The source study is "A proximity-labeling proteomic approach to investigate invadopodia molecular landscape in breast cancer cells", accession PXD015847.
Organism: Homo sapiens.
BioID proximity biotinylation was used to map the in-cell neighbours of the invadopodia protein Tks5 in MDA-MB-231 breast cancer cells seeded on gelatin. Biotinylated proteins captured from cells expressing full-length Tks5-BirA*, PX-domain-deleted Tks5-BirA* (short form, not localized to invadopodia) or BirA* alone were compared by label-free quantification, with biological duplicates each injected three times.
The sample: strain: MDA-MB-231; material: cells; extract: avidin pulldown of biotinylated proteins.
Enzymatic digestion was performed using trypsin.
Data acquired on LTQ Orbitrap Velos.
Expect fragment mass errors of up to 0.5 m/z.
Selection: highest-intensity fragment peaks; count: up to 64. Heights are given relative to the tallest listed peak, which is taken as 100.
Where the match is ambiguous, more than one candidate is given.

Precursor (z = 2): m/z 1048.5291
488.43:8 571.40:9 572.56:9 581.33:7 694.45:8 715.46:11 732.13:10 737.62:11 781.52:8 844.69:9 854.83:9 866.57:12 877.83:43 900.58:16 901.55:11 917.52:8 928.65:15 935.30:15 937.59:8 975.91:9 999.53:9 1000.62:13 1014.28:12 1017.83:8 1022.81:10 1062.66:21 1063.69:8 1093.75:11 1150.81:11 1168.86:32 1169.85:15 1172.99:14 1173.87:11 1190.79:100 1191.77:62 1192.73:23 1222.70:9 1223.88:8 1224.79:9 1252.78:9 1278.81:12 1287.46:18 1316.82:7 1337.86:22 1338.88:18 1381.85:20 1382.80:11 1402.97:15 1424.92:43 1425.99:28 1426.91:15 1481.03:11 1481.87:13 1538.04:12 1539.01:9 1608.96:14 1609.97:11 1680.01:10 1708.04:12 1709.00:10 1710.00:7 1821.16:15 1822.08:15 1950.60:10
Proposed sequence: VQDSEISFPAGVEVQVLEK + a sodium ion in place of a proton (+21.982 Da) (site open) - fairly high
Protein: SH3 and PX domain-containing protein 2A (SH3PXD2A, Q5TCZ1) | Neutral mass: 2095.044 Da
Ion assignments: {"488.43": "y4", "581.33": "b5", "694.45": "b6", "781.52": "b7", "844.69": "y7", "877.83": "y16++", "900.58": "a8", "928.65": "b8", "935.30": "y17++", "1000.62": "y9", "1150.81": "y11-H2O", "1168.86": "y11", "1169.85": "y11 13C", "1224.79": "a12", "1252.78": "b12", "1381.85": "b13", "1382.80": "b13 13C", "1402.97": "y13", "1481.03": "b14", "1608.96": "b15", "1609.97": "b15 13C", "1680.01": "a16", "1708.04": "b16", "1709.00": "b16 13C", "1821.16": "b17", "1822.08": "b17 13C"}